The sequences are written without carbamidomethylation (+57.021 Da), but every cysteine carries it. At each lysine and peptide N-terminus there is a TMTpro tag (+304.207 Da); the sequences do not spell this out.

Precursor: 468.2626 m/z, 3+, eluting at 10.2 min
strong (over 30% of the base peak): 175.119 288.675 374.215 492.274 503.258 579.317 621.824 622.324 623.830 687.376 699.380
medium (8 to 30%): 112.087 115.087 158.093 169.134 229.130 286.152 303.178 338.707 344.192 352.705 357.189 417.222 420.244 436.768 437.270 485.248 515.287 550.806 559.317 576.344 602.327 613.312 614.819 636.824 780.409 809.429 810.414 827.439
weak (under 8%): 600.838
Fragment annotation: 175.119 y1 +R; 303.178 y3 +GA; 374.215 y4 +A; 503.258 y5 +E; 602.327 y6 +V; 699.380 y7 +P; 827.439 y8 +Q; 492.274 y9^2 +R; 420.244 b1 +D; 576.344 b2 +R; 288.675 b2^2; 352.705 b3^2 +Q; 515.287 b6^2 +PVE; 550.806 b7^2 +A; 579.317 b8^2 +G; 158.093 y1-NH3; 229.130 y2-NH3; 286.152 y3-NH3; 357.189 y4-NH3; 485.248 y5-H2O; 809.429 y8-H2O; 810.414 y8-NH3; 559.317 b2-NH3; 687.376 b3-NH3; 344.192 b3-NH3^2; 112.087 imm R-NH3
Proposed peptide: DRQPVEAGAR 99%
Mods: only the fixed ones
Calculated monoisotopic mass: 1401.7649 Da
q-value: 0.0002
Protein's organism: Mus musculus

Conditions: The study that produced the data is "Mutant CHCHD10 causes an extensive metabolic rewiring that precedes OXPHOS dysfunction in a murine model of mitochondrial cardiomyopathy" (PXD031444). Sampled organism(s): Mus musculus. Sample details: material: heart. Protein digestion was performed with trypsin. Measured on Orbitrap Fusion Lumos (HCD).